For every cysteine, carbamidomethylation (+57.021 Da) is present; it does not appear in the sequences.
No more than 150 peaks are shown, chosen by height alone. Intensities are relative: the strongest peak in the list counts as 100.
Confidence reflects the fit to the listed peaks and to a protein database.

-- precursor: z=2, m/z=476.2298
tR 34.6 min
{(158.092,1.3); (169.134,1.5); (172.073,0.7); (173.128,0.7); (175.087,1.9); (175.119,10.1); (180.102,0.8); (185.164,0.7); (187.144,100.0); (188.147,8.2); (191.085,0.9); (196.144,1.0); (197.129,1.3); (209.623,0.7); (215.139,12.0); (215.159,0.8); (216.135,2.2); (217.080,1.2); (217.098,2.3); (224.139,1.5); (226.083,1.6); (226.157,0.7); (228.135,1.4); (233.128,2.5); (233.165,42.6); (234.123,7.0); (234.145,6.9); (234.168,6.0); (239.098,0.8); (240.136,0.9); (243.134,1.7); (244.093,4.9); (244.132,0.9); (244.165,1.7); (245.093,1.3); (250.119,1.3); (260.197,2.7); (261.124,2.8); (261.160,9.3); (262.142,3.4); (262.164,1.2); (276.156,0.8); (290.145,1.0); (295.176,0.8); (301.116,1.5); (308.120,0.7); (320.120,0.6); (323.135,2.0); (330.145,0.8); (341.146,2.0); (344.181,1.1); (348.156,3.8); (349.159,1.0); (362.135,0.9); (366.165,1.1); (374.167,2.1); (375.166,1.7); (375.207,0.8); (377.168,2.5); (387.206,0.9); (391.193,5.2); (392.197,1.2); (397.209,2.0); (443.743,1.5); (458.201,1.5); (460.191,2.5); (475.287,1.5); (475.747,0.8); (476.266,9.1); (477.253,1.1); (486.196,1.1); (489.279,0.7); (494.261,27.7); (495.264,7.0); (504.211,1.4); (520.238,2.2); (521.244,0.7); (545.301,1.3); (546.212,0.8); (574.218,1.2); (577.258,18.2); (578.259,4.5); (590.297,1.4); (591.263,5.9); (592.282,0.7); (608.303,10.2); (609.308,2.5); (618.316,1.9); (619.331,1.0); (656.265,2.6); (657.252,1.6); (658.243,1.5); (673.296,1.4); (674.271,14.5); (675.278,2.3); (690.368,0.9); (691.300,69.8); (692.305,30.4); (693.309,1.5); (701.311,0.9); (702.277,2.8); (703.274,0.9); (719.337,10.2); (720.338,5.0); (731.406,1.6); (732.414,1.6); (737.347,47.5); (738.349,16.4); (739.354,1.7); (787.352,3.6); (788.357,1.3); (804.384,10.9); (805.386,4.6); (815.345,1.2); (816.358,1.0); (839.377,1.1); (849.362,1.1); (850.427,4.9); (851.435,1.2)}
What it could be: {"FLNGETDR": "confident, 99%"}
Molecular formula: C40H62N12O15
Explained intensity: 39%
Protein's organism: Aquifex aeolicus
Measured neutral mass: 950.445 Da
Residues the ladder does not order: none
Labelled peaks: 175.119 y1; 290.145 y2; 391.193 y3; 520.238 y4; 577.258 y5; 691.300 y6; 804.384 y7; 261.160 b2; 375.207 b3; 158.092 y1-NH3; 374.167 y3-NH3; 673.296 y6-H2O; 674.271 y6-NH3; 787.352 y7-NH3; 233.165 a2; 301.116 NGE internal; 234.168 a2 M+1; 262.164 b2 M+1; 392.197 y3 M+1; 521.244 y4 M+1; 578.259 y5 M+1; 675.278 y6-NH3 M+1; 692.305 y6 M+1; 693.309 y6 M+2; 788.357 y7-NH3 M+1; 805.386 y7 M+1
Probably co-isolated: TIENPYSK [z=2] - 215.139 b2; 234.145 y2; 344.181 b3; 397.209 y3; 494.261 y4; 608.303 y5; 737.347 y6; 850.427 y7

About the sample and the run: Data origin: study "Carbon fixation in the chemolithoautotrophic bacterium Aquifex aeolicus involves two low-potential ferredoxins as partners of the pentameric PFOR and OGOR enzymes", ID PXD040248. In terms of species, the sample is from Aquifex aeolicus. Recorded for this sample: strain: VF5; material: cells; medium: SME mineral medium with thiosulfate under H2/CO2; time: late exponential phase; extract: total protein extract (5% SDS), S-Trap digestion. Digestion enzyme: trypsin. Instrument: Q Exactive, HCD.